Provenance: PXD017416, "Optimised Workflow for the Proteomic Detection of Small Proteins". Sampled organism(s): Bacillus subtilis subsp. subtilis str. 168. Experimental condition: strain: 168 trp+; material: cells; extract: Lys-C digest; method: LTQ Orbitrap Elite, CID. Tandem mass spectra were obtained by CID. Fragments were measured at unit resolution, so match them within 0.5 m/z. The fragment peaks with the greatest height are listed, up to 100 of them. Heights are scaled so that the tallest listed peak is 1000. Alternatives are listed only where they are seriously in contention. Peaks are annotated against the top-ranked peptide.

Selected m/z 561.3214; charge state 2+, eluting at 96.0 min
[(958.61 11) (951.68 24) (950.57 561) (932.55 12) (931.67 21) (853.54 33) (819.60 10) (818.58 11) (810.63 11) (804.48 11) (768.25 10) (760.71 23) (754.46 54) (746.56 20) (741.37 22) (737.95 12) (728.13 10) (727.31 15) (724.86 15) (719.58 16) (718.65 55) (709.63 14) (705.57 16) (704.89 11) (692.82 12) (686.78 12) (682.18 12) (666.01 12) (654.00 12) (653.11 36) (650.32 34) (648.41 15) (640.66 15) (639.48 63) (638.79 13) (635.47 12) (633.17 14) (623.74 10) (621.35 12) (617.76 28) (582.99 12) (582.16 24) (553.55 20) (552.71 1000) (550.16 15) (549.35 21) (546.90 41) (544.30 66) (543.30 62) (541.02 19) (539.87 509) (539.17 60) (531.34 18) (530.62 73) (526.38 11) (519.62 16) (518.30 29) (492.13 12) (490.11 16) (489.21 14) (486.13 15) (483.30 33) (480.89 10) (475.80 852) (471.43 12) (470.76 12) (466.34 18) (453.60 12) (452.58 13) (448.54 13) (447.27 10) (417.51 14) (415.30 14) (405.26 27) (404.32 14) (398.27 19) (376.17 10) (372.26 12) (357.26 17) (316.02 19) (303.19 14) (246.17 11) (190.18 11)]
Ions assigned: {"639.48": "y(5)", "754.46": "y(6) +D", "853.54": "y(7) +V", "950.57": "y(8) +P", "475.80": "y(8)++", "483.30": "b(4)", "552.71": "precursor-H2O++", "640.66": "y(5) M+1", "951.68": "y(8) M+1"}
Plausible peptides: {"(+43.01)-KPVDFFVVK": "moderate, 80%", "K(+43.01)PVDFFVVK": "very low, 5%"}
Source protein: Phenylalanine--tRNA ligase beta subunit (pheT, P17922) | Species: Bacillus subtilis | Observed mass: 1120.628 Da